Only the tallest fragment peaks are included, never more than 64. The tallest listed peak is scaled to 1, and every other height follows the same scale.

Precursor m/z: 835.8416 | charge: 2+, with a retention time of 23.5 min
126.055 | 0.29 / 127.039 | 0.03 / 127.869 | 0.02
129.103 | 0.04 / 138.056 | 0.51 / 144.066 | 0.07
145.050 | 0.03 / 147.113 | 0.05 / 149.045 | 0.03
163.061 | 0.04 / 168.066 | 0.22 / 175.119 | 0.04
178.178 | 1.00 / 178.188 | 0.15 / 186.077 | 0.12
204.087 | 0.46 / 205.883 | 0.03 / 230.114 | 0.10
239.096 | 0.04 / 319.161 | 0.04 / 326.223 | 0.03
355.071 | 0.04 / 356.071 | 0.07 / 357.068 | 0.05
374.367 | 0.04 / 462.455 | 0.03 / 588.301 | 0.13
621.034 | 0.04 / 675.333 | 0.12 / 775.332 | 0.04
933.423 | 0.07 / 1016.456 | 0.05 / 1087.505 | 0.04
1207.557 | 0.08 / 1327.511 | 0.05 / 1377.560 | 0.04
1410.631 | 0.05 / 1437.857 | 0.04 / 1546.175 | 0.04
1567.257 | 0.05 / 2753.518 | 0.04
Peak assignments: 147.11 y1 +K, 319.16 y3 +GD, 588.30 y6 +PTA, 675.33 y7 +S, 933.42 y9 +EE, 1327.51 y12 +SC(+57.02)M(+15.99), 230.11 b2 +TQ, 129.10 y1-H2O, 1016.46 y10-CH4SO, 1377.56 y13-CH4SO
Call: TQNSC(+57.02)M(+15.99)EESPTAGDK (90%)
PTMs: carbamidomethylation on C5 and oxidation on M6
Elemental formula: C63H103N19O30S2
Theoretical neutral mass: 1669.6560 Da
Bonds covered: 7 of 14
From protein: Isoform 2 of Sodium/potassium/calcium exchanger 2 (Slc24a2, Q8BUN9-2)
Location: 366-380
Observed mass: 1669.669 Da
Residues the ladder does not order: T1-Q2, S4-M6, P10-A12, G13-D14

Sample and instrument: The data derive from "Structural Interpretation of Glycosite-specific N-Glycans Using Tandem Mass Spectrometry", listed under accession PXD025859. Protease: trypsin. Instrument used: Orbitrap Fusion Lumos. Fragmentation used: HCD.